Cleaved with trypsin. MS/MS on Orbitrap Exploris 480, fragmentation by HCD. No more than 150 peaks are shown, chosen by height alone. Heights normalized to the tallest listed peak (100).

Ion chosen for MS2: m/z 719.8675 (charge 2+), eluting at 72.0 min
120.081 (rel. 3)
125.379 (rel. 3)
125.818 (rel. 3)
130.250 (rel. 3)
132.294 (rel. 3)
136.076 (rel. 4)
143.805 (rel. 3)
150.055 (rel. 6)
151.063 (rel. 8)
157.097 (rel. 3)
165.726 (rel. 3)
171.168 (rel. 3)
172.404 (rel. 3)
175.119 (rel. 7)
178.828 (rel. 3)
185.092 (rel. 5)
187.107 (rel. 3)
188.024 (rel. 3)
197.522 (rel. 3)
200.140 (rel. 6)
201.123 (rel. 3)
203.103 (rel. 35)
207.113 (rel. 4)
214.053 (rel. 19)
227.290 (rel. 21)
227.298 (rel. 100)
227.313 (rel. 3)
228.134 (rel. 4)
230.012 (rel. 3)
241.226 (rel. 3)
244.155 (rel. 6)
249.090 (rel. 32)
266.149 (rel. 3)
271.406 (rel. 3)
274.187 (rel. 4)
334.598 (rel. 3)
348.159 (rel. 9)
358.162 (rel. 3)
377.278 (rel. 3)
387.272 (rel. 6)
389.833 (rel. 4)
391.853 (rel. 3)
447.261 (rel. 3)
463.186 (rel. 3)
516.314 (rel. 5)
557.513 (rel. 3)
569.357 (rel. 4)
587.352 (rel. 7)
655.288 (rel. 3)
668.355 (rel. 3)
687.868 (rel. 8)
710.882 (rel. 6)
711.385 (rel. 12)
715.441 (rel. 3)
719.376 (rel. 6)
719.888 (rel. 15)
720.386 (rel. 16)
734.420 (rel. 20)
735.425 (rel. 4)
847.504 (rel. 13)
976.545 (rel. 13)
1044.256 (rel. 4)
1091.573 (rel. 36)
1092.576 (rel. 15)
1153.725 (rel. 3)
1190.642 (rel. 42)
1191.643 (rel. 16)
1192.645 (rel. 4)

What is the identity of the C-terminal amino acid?
Arginine, i.e. R.

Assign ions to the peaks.
175.119	y1 +R
274.187	y2 +V
387.272	y3 +I
516.314	y4 +E
587.352	y5 +A
734.420	y6 +F
847.504	y7 +L
976.545	y8 +E
1091.573	y9 +D
1190.642	y10 +V
249.090	b2 +TM[Oxidation]
348.159	b3 +V
463.186	b4 +D
185.092	b2-CH4SO
687.868	parent-CH4SO 2+
358.162	internal DEL
120.081	imm(F)
735.425	y6 iso1
1092.576	y9 iso1
1191.643	y10 iso1
1192.645	y10 iso2

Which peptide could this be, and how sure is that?
TM[Oxidation]VDELFAEIVR
Conf.: 0.99